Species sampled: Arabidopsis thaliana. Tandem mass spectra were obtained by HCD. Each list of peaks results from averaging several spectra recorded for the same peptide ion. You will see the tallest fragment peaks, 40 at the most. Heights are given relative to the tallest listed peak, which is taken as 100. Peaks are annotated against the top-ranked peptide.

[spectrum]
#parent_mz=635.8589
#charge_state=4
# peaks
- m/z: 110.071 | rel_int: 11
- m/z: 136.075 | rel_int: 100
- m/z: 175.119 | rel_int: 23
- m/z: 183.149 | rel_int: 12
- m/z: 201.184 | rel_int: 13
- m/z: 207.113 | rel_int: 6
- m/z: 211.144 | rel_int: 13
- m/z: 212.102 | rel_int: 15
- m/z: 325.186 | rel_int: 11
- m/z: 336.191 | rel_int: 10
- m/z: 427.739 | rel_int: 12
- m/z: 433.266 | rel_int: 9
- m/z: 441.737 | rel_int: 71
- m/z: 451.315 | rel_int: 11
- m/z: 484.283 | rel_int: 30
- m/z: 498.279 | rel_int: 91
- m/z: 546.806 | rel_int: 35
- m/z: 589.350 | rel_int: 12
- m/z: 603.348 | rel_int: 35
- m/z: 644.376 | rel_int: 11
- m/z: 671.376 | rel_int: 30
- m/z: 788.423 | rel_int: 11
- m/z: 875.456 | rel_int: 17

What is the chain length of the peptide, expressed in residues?
A total of 21 residues.

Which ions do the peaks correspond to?
- 175.119: y1
- 644.376: y6
- 788.423: y8
- 875.456: y9
- 433.266: b1
- 671.376: b3
- 336.191: b3++
- 441.737: b5++
- 498.279: b6++
- 546.806: b7++
- 603.348: b8++
- 183.149: internal LP-CO
- 211.144: internal LP
- 212.102: internal PN
- 325.186: internal PNL
- 110.071: imm(H)
- 136.075: imm(Y)

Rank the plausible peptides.
(itraq8)-QTHPNLPLILYASGSGGLLER [0.99]

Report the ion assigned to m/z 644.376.
That peak, m/z 644.376, is y6: the last 6 residues (GGLLER), charge 1+.

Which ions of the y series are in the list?
y1, y6, y8 and y9.